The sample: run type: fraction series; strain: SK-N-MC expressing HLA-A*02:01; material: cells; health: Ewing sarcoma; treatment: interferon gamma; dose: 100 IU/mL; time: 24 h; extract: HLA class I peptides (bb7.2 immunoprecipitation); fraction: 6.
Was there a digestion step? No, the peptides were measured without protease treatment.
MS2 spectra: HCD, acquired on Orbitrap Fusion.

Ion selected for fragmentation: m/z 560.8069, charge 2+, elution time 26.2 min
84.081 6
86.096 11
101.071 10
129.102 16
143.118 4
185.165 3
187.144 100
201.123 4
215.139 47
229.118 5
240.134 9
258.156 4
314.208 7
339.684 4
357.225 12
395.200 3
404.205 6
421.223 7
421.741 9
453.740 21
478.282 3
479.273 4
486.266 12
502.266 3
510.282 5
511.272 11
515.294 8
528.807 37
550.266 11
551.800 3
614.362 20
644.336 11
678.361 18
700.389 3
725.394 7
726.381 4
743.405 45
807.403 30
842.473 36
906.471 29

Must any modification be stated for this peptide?
Yes. Reportable: oxidation on M7.

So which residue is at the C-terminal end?
Valine (V)

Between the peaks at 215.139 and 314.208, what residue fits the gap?
The gap equals 99.069 and corresponds to valine (V), which has a residue mass of 99.068.

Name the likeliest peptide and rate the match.
TLVEKEM[Oxidation]RV, confident, 99%

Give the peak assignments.
84.081 imm K-NH3, 86.096 imm L/I, 187.144 a2, 201.123 internal-VE-CO, 215.139 b2, 229.118 internal-VE, 314.208 b3, 339.684 y5(2+), 357.225 y3-CH4SO, 395.200 y6-H2O(2+), 404.205 y6(2+), 421.223 y3, 421.741 y7-CH4SO(2+), 453.740 y7(2+), 478.282 y8-CH4SO(2+), 486.266 y4-CH4SO, 502.266 b8(2+), 510.282 y8(2+), 528.807 p-CH4SO(2+), 550.266 y4, 551.800 p-H2O(2+), 614.362 y5-CH4SO, 678.361 y5, 700.389 b6, 743.405 y6-CH4SO, 807.403 y6, 842.473 y7-CH4SO, 906.471 y7

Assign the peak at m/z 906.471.
The m/z 906.471 peak is y7, meaning the last 7 residues (VEKEMRV), charge 1+.